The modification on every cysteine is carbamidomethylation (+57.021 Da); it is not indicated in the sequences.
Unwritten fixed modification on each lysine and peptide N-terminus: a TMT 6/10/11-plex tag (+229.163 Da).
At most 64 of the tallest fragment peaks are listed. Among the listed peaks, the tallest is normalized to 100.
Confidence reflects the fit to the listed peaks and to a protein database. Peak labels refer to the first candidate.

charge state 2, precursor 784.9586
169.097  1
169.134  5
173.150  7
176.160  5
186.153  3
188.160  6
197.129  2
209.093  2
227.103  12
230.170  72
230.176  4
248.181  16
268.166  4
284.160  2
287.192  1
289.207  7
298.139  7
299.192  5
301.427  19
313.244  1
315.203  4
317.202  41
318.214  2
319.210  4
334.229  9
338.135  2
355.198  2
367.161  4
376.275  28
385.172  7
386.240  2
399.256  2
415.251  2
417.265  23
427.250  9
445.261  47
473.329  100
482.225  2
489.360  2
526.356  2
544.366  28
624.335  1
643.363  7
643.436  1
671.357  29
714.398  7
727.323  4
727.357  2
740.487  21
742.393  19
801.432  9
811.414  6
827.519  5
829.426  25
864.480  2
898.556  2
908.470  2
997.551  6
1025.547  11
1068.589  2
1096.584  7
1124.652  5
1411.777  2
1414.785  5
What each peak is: {"169.097": "internal AP", "169.134": "internal PV-CO", "197.129": "internal PV", "209.093": "internal PE-H2O", "227.103": "internal PE", "230.170": "whole tag", "268.166": "internal PVA", "284.160": "internal SPV", "289.207": "a1+", "298.139": "internal PEA", "317.202": "b1+", "355.198": "internal ASPV", "376.275": "y1+", "385.172": "internal PEAS", "417.265": "a2+", "427.250": "b2-H2O+", "445.261": "b2+", "473.329": "y2+", "482.225": "internal PEASP", "526.356": "y3-H2O+", "544.366": "y3+", "643.363": "a4+", "643.436": "y4+", "671.357": "b4+", "714.398": "a5+", "740.487": "y5+", "742.393": "b5+", "801.432": "a6+", "811.414": "b6-H2O+", "827.519": "y6+", "829.426": "b6+", "898.556": "y7+", "908.470": "b7-H2O+", "997.551": "a8+", "1025.547": "b8+", "1068.589": "a9+", "1096.584": "b9+", "1124.652": "y9+"}
Rank 1: SQPEASPVAPK
Conf.: 0.99
Close rivals: none close
Modified residues: only the fixed ones
Calculated mass: 1567.8976 Da
Mass error: +3.2 ppm
Cleavages seen: 9 of 10
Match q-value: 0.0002
From protein: Tau-tubulin kinase 1 (Ttbk1, Q6PCN3)
Neutral mass: 1567.903 Da
Residues the ladder does not order: P3-E4

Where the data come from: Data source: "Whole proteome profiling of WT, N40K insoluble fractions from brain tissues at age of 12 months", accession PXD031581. Sample organism: Mus musculus. The proteins underwent trypsin digestion. The peptide ions were fragmented by HCD; the mass spectrometer was Q Exactive HF.